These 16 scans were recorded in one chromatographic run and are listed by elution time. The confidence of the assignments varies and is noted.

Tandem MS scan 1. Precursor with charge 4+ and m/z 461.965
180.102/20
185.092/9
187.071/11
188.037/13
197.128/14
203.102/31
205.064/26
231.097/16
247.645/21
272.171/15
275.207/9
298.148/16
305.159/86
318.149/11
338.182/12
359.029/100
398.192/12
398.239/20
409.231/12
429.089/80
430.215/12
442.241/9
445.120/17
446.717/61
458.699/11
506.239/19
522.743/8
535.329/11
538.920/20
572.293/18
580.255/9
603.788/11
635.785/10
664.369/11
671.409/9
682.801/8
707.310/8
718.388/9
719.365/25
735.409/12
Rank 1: TELASSPDKPADDRYR with an aluminium ion in place of three protons (+23.958 Da); the site is not settled
How sure: 0.40
Precursor neutral mass: 1843.831 Da
Ions assigned:
203.102: a2
231.097: b2
247.645: y3^2
298.148: y7^3
305.159: y4^2
338.182: y2
398.192: y6^2
446.717: y7^2
538.920: y14^3
580.255: y9^2
707.310: y5-NH3

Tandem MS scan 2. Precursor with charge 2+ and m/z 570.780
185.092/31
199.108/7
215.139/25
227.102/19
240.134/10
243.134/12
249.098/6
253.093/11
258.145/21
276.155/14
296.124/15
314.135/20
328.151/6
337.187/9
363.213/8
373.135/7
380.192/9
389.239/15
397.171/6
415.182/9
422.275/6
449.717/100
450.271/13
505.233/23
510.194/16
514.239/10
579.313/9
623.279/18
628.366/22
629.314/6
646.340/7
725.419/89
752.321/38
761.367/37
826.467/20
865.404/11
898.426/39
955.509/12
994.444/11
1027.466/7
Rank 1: LEHDQELEK
How sure: 0.99
Monoisotopic mass: 1139.5459 Da
Precursor neutral mass: 1139.545 Da
Ions assigned:
215.139: a2
243.134: b2
253.093: int HD
258.145: y2-H2O
276.155: y2
373.135: int DQE
380.192: b3
389.239: y3
449.717: y7^2
505.233: y8-H2O^2
510.194: int EHDQ
514.239: y8^2
623.279: b5
629.314: y5-NH3
646.340: y5
752.321: b6
761.367: y6
865.404: b7
898.426: y7
994.444: b8
1027.466: y8

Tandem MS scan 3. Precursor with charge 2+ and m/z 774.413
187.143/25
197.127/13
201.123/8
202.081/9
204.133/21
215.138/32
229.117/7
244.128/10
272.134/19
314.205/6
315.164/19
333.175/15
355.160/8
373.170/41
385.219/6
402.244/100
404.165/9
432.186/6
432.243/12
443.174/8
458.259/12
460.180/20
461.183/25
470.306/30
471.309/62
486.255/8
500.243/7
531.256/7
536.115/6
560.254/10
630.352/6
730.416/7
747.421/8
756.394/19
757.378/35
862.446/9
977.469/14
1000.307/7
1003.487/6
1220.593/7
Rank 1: ITIDKDN[Deamidated]TTIVEGK
How sure: 0.99
Monoisotopic mass: 1546.8090 Da
Precursor neutral mass: 1546.811 Da
Ions assigned:
187.143: a2
197.127: b2-H2O
204.133: y2
215.138: b2
314.205: int TIV
315.164: y3-H2O
333.175: y3
432.243: y4
458.259: int TIDK
747.421: y7
862.446: y8
977.469: y9
1003.487: b9
1220.593: y11

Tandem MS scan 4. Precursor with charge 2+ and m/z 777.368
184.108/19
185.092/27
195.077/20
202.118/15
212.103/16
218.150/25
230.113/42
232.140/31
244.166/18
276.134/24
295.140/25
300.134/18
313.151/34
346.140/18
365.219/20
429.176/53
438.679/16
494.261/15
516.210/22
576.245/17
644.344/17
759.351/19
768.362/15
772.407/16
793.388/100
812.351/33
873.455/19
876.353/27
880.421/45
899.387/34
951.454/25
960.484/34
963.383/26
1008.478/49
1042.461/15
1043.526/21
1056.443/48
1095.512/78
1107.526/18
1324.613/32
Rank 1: QTTQSGASPW[Oxidation]EFAK
How sure: 0.70
Precursor neutral mass: 1552.721 Da
Ions assigned:
185.092: int SP
202.118: a2
212.103: b2-H2O
218.150: y2
230.113: b2
300.134: int PW[Oxidation]
313.151: b3-H2O
365.219: y3
429.176: int PW[Oxidation]E
494.261: y4
516.210: int SPW[Oxidation]E
576.245: int PW[Oxidation]EF
768.362: parent-H2O^2
793.388: y6
880.421: y7
951.454: y8
1008.478: y9
1042.461: b10-H2O
1095.512: y10
1324.613: y12

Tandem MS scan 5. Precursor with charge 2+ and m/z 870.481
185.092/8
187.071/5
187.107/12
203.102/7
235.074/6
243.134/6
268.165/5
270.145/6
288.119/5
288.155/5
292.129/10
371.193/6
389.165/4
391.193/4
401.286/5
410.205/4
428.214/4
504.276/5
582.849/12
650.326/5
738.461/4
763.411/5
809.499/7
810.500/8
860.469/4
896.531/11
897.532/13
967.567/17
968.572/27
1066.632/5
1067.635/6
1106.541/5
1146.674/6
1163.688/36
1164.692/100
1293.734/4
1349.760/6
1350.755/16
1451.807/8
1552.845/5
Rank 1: SVTTGEPVASASHILIR as its M+2 isotope
How sure: 0.99
Monoisotopic mass: 1736.9421 Da
Precursor neutral mass: 1738.947 Da (M+2 peak)
Ions assigned:
187.107: b2
268.165: int PVA
270.145: b3-H2O
288.119: int TGE
288.155: b3
371.193: b4-H2O
389.165: int TTGE
401.286: y3
428.214: b5-H2O
738.461: y6
809.499: y7
810.500: y7 M+1
860.469: parent-H2O^2
896.531: y8
897.532: y8 M+1
967.567: y9
968.572: y9 M+1
1066.632: y10
1067.635: y10 M+1
1163.688: y11
1164.692: y11 M+1
1349.760: y13
1350.755: y13 M+1

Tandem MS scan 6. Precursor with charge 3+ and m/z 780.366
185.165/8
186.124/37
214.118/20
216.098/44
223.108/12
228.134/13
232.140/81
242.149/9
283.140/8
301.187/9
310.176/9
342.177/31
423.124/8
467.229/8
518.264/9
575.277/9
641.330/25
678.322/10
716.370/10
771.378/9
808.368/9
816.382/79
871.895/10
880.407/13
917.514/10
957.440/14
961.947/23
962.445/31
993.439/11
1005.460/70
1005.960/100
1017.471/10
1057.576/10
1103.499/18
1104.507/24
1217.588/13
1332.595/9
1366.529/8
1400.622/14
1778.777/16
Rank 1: SGAISYQPNAAERWEFSPDGR as its M+1 isotope
How sure: 0.90
Monoisotopic mass: 2337.0774 Da
Precursor neutral mass: 2338.076 Da (M+1 peak)
Ions assigned:
216.098: b3
232.140: y2
242.149: int GAI
283.140: int PNA
575.277: y9^2
678.322: y6
816.382: y14^2
871.895: y15-NH3^2
880.407: y15^2
961.947: y16^2
962.445: y16^2 M+1
993.439: y8
1005.460: y17^2
1005.960: y17^2 M+1
1332.595: y11-NH3

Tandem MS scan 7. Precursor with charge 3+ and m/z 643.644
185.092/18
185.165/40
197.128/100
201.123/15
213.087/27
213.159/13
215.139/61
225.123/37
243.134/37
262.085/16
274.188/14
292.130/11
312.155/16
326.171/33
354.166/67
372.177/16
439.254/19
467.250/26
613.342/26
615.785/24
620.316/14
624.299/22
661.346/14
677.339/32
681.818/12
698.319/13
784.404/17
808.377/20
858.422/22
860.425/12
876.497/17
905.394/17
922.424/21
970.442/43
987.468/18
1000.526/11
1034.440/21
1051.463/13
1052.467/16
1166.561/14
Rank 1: unassigned
Precursor neutral mass: 1927.910 Da

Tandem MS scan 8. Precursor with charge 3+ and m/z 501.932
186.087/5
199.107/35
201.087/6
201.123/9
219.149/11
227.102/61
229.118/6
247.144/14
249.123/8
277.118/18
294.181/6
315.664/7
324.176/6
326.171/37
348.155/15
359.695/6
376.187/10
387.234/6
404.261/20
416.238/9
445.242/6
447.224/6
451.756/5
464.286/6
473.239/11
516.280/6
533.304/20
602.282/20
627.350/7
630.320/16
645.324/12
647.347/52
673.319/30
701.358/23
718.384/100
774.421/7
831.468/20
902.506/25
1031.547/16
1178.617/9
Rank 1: PEVFEAIANETKR
How sure: 0.99
Monoisotopic mass: 1502.7729 Da
Precursor neutral mass: 1502.774 Da
Ions assigned:
186.087: int AN
199.107: a2
201.087: int EA
201.123: int EV-CO
219.149: int VF-CO
227.102: b2
229.118: int EV
247.144: int VF
249.123: int FE-CO
277.118: int FE
315.664: y5-NH3^2
324.176: y5^2
326.171: b3
348.155: int FEA
359.695: y6^2
376.187: int EVF
387.234: y3-NH3
404.261: y3
416.238: y7^2
445.242: a4
447.224: int VFEA
451.756: y8^2
473.239: b4
516.280: y9^2
533.304: y4
602.282: b5
630.320: y5-NH3
645.324: a6
647.347: y5
673.319: b6
701.358: y6-NH3
718.384: y6
831.468: y7
902.506: y8
1031.547: y9
1178.617: y10

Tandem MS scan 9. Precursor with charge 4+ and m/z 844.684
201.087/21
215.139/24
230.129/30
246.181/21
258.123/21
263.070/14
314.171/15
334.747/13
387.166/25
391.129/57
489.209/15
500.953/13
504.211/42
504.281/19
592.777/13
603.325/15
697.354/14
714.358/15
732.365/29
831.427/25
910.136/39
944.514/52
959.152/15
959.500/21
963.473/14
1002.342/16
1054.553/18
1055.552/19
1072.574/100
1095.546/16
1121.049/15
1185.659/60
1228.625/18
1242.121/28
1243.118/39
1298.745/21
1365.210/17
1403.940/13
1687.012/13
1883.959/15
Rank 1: WAELFPSDKLNRPAQVEAGFRSDSQGIEVK as its M+1 isotope
How sure: 0.85
Monoisotopic mass: 3373.7055 Da
Precursor neutral mass: 3374.707 Da (M+1 peak)
Ions assigned:
230.129: a2
246.181: y2
258.123: b2
314.171: int AEL
387.166: b3
697.354: y13^2
910.136: y25^3
959.152: y26^3
1242.121: b22-NH3^2

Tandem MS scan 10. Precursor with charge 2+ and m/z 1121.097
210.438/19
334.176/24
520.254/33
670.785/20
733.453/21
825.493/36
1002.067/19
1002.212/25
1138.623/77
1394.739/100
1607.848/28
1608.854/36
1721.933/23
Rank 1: VAYWLNVGAQPTDTVHSLIR as its M+1 isotope
How sure: 0.90
Monoisotopic mass: 2239.1750 Da
Precursor neutral mass: 2240.179 Da (M+1 peak)
Ions assigned:
334.176: b3
520.254: b4
825.493: y7
1138.623: y10
1394.739: y13
1607.848: y15
1608.854: y15 M+1

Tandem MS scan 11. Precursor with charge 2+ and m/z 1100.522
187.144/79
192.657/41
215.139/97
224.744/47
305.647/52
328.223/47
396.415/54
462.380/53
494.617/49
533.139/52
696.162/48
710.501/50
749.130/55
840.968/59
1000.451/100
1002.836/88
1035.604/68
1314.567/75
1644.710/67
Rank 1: TLLLDGGDTWQGSGTAFW[Dioxidation]SR
How sure: 0.35
Precursor neutral mass: 2199.029 Da
Ions assigned:
187.144: a2
215.139: b2
328.223: b3
1000.451: y9
1314.567: y11
1644.710: y15

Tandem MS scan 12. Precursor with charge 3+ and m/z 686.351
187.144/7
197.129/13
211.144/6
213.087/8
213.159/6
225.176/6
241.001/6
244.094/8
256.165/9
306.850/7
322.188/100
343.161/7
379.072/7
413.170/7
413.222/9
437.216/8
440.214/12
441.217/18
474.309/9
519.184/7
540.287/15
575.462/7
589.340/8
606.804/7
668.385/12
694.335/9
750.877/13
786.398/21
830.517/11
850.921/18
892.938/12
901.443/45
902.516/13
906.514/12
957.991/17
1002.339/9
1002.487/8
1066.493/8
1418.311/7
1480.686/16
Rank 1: AAITEALAYNDGPVLVDFR with a sodium ion in place of a proton (+21.982 Da) (unlocalised)
How sure: 0.90
Precursor neutral mass: 2056.031 Da
Ions assigned:
197.129: int PV
213.159: int VL
256.165: b3
322.188: y2
437.216: y3
694.335: y12^2
750.877: y13^2
786.398: y14^2
850.921: y15^2
892.938: y16-NH3^2
901.443: y16^2
902.516: y8
957.991: y17^2

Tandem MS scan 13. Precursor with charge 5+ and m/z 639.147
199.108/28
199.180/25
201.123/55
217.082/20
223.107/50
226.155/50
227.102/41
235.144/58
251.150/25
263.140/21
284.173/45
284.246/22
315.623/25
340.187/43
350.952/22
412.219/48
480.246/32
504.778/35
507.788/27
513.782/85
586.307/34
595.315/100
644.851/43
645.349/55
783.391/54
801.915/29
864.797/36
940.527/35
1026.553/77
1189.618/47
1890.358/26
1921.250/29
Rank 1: GLPSVQELENPKPELASLVYSEDGKLLHK as its M+1 isotope
How sure: 0.60
Precursor neutral mass: 3190.699 Da (M+1 peak)
Ions assigned:
284.173: y2
340.187: int PEL
412.219: int PSVQ
504.778: y9-H2O^2
513.782: y9^2
586.307: y10-H2O^2
595.315: y10^2
644.851: y11^2
645.349: y11^2 M+1
1026.553: y9
1189.618: y10

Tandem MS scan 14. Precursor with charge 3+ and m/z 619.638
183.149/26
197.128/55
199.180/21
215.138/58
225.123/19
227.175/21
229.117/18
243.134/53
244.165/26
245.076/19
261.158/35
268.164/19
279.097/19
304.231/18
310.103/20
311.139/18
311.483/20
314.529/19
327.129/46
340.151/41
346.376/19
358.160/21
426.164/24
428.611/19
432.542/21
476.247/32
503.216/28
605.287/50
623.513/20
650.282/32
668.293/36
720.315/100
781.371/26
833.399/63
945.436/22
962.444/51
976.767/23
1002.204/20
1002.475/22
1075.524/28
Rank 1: ELDYFLIELDETNNK as its M+1 isotope
How sure: 0.99
Monoisotopic mass: 1854.8887 Da
Precursor neutral mass: 1855.892 Da (M+1 peak)
Ions assigned:
199.180: int LI-CO
215.138: a2
225.123: b2-H2O
227.175: int LI
229.117: int LD
243.134: b2
245.076: int DE
261.158: y2
279.097: int DY
311.139: int YF
340.151: b3-H2O
358.160: b3
426.164: int DYF
476.247: y4
503.216: b4-H2O
605.287: y5
650.282: b5-H2O
668.293: b5
720.315: y6
781.371: b6
833.399: y7
962.444: y8
1075.524: y9

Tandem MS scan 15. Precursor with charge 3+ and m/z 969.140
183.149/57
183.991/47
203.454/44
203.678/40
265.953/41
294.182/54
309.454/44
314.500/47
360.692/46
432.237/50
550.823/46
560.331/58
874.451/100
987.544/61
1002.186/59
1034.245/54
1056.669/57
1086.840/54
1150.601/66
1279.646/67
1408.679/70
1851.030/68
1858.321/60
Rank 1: TM[Oxidation]QAHEAWTPITLEEYLQADKWAR as its M+1 isotope
How sure: 0.70
Lower-ranked matches: TMQAHEAW[Oxidation]TPITLEEYLQADKWAR as its M+1 isotope (prob. 0.20)
Precursor neutral mass: 2904.398 Da (M+1 peak)
Ions assigned (top candidate):
432.237: y3
560.331: y4
874.451: y7
987.544: y8
1150.601: y9
1279.646: y10
1408.679: y11

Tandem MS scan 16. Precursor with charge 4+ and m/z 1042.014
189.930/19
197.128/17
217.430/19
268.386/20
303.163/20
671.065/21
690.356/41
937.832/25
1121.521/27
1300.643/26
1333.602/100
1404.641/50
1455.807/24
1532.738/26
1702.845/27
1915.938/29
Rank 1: VAYEAAGGTEDPNRTLYN[Deamidated]IIIEAGIKAPDTGSADWTEVR
How sure: 0.25
Lower-ranked matches: VAYEAAGGTEDPN[Deamidated]RTLYNIIIEAGIKAPDTGSADWTEVR (prob. 0.25); VAYEAAGGTEDPNRTLYNIIIEAGIKAPDTGSADWTEVR as its M+1 isotope (prob. 0.05)
Precursor neutral mass: 4164.027 Da
Ions assigned (top candidate):
690.356: y5
1121.521: y10
1333.602: y12
1404.641: y13
1532.738: y14
1702.845: y16

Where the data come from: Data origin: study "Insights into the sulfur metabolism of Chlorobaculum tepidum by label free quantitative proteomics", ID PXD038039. The sample was taken from Chlorobaculum tepidum TLS. The sample: material: whole cell lysate; time: 40 hours post incubation. Digested with trypsin. Fragmented by HCD.